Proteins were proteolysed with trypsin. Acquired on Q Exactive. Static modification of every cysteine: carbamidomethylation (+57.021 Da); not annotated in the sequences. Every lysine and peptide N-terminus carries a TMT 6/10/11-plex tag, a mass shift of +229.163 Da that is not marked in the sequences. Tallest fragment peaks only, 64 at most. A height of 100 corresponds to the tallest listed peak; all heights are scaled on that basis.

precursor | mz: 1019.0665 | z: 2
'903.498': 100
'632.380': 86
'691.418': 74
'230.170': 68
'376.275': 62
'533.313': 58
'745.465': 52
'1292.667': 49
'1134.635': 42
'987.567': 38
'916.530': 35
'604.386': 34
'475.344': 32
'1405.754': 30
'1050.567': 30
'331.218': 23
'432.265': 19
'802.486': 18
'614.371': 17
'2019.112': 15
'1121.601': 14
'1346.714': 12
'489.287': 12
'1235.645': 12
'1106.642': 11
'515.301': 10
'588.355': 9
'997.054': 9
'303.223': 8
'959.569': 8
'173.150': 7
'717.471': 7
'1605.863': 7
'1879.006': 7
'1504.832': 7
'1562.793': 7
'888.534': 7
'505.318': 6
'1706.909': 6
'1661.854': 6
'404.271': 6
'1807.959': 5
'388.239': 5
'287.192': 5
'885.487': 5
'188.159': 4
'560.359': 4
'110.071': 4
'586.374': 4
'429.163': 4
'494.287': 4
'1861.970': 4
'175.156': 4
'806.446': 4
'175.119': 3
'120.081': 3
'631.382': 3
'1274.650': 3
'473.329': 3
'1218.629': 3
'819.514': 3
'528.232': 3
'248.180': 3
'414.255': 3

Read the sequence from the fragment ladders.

Precursor at m/z 1019.0665 and 2+, hence neutral mass 2036.118 Da.

y ladder, read from the C-terminal end, beginning with water plus a proton (19.018):
y1 376.275: +357.257 = K(+229.16)
y2 475.344: +99.069 = V
y3 604.386: +129.042 = E
y4 691.418: +87.032 = S
y5 806.446: +115.028 = D
y6 903.498: +97.052 = P
y7 1050.567: +147.069 = F
y8 1121.601: +71.034 = A
y9 1235.645: +114.044 = N
y10 1292.667: +57.022 = G
y11 1405.754: +113.087 = L/I
y12 1504.832: +99.078 = V
y13 1605.863: +101.031 = T
y14 1706.909: +101.046 = T
Delta (MH+ - last y): 330.22 = T with the terminal +229.16

b ions in order from the N-terminus, measured from a proton (1.007):
b1 331.218: +330.211 = T with the terminal +229.16
b2 432.265: +101.047 = T
b3 533.313: +101.048 = T
b4 632.380: +99.067 = V
b5 745.465: +113.085 = L/I
b6 802.486: +57.021 = G
b7 916.530: +114.044 = N
b8 987.567: +71.037 = A
b9 1134.635: +147.068 = F
b11 1346.714: +212.079 = a gap (could be D + P, in either order)
b13 1562.793: +216.079 = a gap (could be D + T, or E + S, in either order)
b14 1661.854: +99.061 = V
Subtracting water and the last b ion from MH+: 357.26 = K(+229.16)

The peptide matched here is TTTVIGNAFPDSEVK; its mass is calculated as 2036.120 Da. Note that the steps do not separate L from I.

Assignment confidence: confident, 99%
Peak annotations: y1 = 376.275, y2 = 475.344, y3 = 604.386, y4 = 691.418, y5 = 806.446, y6 = 903.498, y7 = 1050.567, y8 = 1121.601, y9 = 1235.645, y10 = 1292.667, y11 = 1405.754, y12 = 1504.832, y13 = 1605.863, y14 = 1706.909, b1 = 331.218, b2 = 432.265, b3 = 533.313, b4 = 632.380, b5 = 745.465, b6 = 802.486, b7 = 916.530, b8 = 987.567, b9 = 1134.635, b11 = 1346.714, b13 = 1562.793, b14 = 1661.854, y3-H2O = 586.374, y6-H2O = 885.487, y9-NH3 = 1218.629, y10-H2O = 1274.650, b2-H2O = 414.255, b3-H2O = 515.301, b4-H2O = 614.371, a1 = 303.223, a2 = 404.271, a3 = 505.318, a5 = 717.471, a7 = 888.534, a8 = 959.569, a9 = 1106.642, PDSE internal = 429.163, PDSEV internal = 528.232, F immonium = 120.081, intact tag = 230.170